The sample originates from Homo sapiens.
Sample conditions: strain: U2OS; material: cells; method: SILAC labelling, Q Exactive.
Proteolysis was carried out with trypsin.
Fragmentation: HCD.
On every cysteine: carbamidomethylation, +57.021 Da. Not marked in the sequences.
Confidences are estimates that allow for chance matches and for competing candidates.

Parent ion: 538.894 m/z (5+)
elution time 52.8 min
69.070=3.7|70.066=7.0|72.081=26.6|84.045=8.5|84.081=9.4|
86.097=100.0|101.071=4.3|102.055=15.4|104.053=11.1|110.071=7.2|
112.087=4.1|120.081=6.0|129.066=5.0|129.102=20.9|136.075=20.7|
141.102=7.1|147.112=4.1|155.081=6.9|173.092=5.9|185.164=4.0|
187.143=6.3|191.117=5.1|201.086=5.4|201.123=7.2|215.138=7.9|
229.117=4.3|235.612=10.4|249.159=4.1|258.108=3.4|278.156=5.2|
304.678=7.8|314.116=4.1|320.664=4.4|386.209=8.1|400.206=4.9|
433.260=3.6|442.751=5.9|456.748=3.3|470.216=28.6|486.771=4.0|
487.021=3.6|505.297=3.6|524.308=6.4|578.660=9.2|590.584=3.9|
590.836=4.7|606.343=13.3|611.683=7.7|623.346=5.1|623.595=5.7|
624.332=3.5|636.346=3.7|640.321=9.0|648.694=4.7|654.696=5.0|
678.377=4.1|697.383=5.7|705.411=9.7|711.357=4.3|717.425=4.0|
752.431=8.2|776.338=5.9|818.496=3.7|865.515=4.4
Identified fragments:
m/z 147.112: y1
m/z 624.332: y5
m/z 752.431: y6
m/z 865.515: y7
m/z 433.260: y7²⁺
m/z 717.425: y12²⁺
m/z 524.308: y13³⁺
m/z 578.660: y14³⁺
m/z 611.683: y15³⁺
m/z 654.696: y16³⁺
m/z 678.377: y17³⁺
m/z 697.383: y18³⁺
m/z 201.086: b2
m/z 129.102: y1-H2O
m/z 314.116: b3-H2O
m/z 470.216: b4-H2O
m/z 235.612: b4-H2O²⁺
m/z 640.321: b6-H2O
m/z 320.664: b6-H2O²⁺
m/z 711.357: b7-H2O
m/z 102.055: a1
m/z 173.092: a2
m/z 101.071: internal GA-CO
m/z 129.066: internal GA
m/z 201.123: internal EV-CO
m/z 229.117: internal EV
m/z 258.108: internal GAE
m/z 72.081: immonium V
m/z 84.045: immonium E-H2O
m/z 84.081: immonium K-NH3
m/z 86.097: immonium L/I
m/z 104.053: immonium M
m/z 110.071: immonium H
m/z 112.087: immonium R-NH3
m/z 136.075: immonium Y
Top candidate: EAMRIGAEVYHNLKNVIKEKYGK
Probability correct: 0.99
Modifications: none | Formula: C120H196N34O34S | Explained intensity: 70% | From protein: Alpha-enolase (ENO1, P06733) | Residues: 180-202 | Protein's organism: Homo sapiens | Residues the ladder does not order: E1-A2, M3-I5, N12-V16, E19-G22